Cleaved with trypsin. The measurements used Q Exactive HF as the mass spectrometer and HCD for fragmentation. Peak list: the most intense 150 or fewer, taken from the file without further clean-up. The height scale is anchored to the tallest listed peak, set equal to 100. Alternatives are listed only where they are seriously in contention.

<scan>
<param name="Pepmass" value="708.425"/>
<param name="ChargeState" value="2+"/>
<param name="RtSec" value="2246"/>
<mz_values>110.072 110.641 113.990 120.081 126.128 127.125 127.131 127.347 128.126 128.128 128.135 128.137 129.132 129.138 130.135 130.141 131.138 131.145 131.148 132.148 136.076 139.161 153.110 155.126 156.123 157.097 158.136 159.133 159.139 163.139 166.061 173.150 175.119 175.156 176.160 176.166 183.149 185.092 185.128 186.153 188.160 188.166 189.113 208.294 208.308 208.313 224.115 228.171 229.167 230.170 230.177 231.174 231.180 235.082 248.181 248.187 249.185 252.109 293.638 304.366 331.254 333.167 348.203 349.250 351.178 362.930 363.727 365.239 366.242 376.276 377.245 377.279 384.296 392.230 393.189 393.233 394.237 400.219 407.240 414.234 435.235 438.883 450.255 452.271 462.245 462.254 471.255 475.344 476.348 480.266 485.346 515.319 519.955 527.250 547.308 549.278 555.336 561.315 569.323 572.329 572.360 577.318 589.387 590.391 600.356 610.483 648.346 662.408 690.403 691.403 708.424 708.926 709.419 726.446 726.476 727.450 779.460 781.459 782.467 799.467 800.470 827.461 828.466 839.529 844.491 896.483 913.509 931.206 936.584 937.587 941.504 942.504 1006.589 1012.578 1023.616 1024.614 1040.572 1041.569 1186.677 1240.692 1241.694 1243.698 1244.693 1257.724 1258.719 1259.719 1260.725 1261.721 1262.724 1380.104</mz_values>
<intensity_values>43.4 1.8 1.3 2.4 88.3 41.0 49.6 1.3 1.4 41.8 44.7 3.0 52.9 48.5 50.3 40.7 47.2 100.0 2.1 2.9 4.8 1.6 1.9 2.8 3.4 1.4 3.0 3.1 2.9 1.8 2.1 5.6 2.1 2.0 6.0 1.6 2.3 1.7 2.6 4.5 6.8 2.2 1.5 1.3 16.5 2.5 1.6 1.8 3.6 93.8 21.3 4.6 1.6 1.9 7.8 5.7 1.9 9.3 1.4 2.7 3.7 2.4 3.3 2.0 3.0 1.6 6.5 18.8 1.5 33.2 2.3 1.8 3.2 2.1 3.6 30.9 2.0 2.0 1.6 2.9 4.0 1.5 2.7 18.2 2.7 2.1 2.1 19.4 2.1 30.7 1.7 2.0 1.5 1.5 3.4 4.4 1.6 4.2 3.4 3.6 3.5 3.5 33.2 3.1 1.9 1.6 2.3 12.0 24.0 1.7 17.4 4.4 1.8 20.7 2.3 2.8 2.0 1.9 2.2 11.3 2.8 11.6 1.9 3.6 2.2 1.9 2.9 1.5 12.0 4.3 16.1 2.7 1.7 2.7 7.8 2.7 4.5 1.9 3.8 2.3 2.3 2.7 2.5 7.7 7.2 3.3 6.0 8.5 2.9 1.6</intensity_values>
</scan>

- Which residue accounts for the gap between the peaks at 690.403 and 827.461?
  Measured gap 137.058 versus residue mass 137.059: a match to histidine (H).

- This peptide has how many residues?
  The peptide has 8 residues.

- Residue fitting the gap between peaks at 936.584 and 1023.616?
  Difference 87.032, in line with serine (S) (residue mass 87.032).

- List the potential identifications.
  [TMT6plex]-YSPLHNVK[TMT6plex]
Confidence in the match: 0.99

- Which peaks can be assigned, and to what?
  {"110.072": "immonium H", "126.128": "reporter", "127.125": "reporter", "127.131": "reporter", "128.126": "reporter", "128.128": "reporter", "128.135": "reporter", "128.137": "reporter", "129.132": "reporter", "129.138": "reporter", "130.135": "reporter", "130.141": "reporter", "131.138": "reporter", "131.145": "reporter", "131.148": "reporter", "132.148": "reporter M+1", "136.076": "immonium Y", "157.097": "internal-SP-28", "185.092": "internal-SP", "224.115": "internal-HN-28", "230.170": "intact tag", "231.174": "intact tag M+1", "252.109": "internal-HN", "348.203": "internal-PLH", "351.178": "internal-HNV", "363.727": "y4^2+", "365.239": "a1", "366.242": "a1 M+1", "376.276": "y1", "377.279": "y1 M+1", "393.233": "b1", "394.237": "b1 M+1", "414.234": "b5^2+", "435.235": "internal-SPLH", "452.271": "a2", "462.245": "internal-PLHN", "462.254": "b2-18", "471.255": "b6^2+", "475.344": "y2", "476.348": "y2 M+1", "480.266": "b2", "561.315": "internal-PLHNV", "572.360": "y3-17", "577.318": "b3", "589.387": "y3", "590.391": "y3 M+1", "662.408": "a4", "690.403": "b4", "691.403": "b4 M+1", "708.424": "prec^2+", "708.926": "prec^2+ M+1", "726.446": "y4", "727.450": "y4 M+1", "799.467": "a5", "800.470": "a5 M+1", "827.461": "b5", "828.466": "b5 M+1", "839.529": "y5", "913.509": "a6", "936.584": "y6", "937.587": "y6 M+1", "941.504": "b6", "942.504": "b6 M+1", "1006.589": "y7-17", "1012.578": "a7", "1023.616": "y7", "1024.614": "y7 M+1", "1040.572": "b7", "1041.569": "b7 M+1"}